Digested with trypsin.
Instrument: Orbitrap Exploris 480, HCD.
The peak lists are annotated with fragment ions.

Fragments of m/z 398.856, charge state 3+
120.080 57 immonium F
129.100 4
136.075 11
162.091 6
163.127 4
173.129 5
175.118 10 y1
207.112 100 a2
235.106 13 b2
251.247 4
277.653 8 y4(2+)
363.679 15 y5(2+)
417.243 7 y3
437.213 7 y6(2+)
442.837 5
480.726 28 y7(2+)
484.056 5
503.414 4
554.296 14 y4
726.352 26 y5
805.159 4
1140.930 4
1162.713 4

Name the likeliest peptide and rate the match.
SFSFD(cam)HLER
Probability: 90%

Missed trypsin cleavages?
No.

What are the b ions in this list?
b2.

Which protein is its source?
COP9/Signalosome and eIF3 complex-shared subunit 1 (cif-1, Q94261), residues 225 to 233.

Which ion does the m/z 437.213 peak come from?
At m/z 437.213 the ion is y6(2+), which denotes the last 6 residues (FDHLER), charge 2+.